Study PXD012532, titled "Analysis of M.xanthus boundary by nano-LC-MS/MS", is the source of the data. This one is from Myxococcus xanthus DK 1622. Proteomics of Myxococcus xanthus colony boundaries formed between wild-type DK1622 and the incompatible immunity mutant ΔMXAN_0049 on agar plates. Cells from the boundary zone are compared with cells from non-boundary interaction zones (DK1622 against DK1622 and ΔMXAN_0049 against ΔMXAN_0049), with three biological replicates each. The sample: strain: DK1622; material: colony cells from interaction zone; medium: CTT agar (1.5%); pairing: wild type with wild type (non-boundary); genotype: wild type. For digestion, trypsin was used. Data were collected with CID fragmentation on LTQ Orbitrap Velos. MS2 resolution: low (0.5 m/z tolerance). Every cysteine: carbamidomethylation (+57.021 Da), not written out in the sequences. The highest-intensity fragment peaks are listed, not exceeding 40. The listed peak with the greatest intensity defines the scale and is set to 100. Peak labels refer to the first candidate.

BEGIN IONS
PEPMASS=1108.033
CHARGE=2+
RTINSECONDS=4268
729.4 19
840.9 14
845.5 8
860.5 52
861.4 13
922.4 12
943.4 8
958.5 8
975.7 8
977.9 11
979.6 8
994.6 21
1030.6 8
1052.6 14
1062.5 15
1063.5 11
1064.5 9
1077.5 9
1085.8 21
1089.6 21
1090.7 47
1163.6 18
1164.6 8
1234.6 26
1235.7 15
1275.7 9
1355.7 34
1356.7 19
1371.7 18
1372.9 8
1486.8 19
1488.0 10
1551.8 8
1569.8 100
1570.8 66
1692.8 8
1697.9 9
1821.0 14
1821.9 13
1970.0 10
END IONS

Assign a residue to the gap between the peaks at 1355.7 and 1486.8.
Observed 131.1, residue mass 131.0, matched to methionine (M).

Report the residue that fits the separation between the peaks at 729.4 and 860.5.
The separation is 131.1, consistent with methionine (M) at residue mass 131.0.

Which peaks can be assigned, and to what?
{"y(6)": 729.4, "y(7)": 860.5, "y(7)+i": 861.4, "y(8)-NH3": 958.5, "y(8)": 975.7, "y(18)²⁺": 977.9, "b(10)": 1052.6, "y(9)": 1062.5, "y(9)+i": 1063.5, "y(10)": 1163.6, "y(10)+i": 1164.6, "y(11)": 1234.6, "y(11)+i": 1235.7, "b(13)": 1355.7, "b(13)+i": 1356.7, "y(12)": 1371.7, "y(12)+i": 1372.9, "b(14)": 1486.8, "b(14)+i": 1488.0, "y(14)-H2O": 1551.8, "y(14)": 1569.8, "y(14)+i": 1570.8, "y(15)": 1697.9, "b(18)": 1970.0}

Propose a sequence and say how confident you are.
FIASVQPTHATSDMPWAEAR
Conf.: confident
Runners-up: nothing close

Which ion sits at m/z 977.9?
The peak at m/z 977.9 is y(18)²⁺: the last 18 residues (ASVQPTHATSDMPWAEAR), charge 2+.

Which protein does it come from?
Lipoprotein (MXAN_0659, Q1DEJ6), residues 449 to 468.